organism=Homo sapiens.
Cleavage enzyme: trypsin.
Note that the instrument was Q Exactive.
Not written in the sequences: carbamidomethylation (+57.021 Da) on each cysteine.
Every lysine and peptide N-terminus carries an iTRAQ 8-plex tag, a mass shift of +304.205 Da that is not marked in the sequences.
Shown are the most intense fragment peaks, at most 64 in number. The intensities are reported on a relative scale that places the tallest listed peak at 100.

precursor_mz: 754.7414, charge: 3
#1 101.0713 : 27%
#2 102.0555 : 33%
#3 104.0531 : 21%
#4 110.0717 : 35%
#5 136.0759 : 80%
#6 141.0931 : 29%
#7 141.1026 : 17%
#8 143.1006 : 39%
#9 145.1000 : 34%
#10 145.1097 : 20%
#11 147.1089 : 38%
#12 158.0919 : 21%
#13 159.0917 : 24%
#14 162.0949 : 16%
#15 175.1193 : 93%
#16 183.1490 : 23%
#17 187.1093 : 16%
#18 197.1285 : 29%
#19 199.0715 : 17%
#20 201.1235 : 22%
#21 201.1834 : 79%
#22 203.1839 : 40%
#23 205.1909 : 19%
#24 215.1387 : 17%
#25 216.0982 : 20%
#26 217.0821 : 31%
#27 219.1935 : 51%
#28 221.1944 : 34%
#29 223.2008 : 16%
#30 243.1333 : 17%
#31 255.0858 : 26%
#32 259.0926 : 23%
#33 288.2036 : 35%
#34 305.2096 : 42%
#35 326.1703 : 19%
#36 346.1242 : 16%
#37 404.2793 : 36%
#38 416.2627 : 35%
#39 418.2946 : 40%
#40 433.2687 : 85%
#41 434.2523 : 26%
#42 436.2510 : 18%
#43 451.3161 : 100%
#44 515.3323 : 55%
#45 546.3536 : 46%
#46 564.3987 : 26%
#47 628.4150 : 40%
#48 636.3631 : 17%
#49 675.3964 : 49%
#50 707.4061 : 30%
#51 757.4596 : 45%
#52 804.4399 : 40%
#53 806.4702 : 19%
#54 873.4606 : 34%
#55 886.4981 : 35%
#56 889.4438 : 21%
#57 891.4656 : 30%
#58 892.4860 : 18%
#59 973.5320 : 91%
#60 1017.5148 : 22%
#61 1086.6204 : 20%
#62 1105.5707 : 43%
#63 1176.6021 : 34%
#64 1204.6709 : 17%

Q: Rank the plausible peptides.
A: QLEESVDALSEELVQLR (confident, 99%)

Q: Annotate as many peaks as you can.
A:
  175.12 y1
  288.20 y2
  416.26 y3
  515.33 y4
  628.42 y5
  757.46 y6
  886.50 y7
  973.53 y8
  1086.62 y9
  433.27 b1
  546.35 b2
  675.40 b3
  804.44 b4
  891.47 b5
  1105.57 b7
  1176.60 b8
  158.09 y1-17
  873.46 b5-18
  346.12 int EES
  101.07 immonium Q
  102.06 immonium E

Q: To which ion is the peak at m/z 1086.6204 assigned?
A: The peak at m/z 1086.6204 is the ion y9, which here means the last 9 residues (LSEELVQLR), charge 1+.

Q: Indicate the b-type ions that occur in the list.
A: b1, b2, b3, b4, b5, b7 and b8.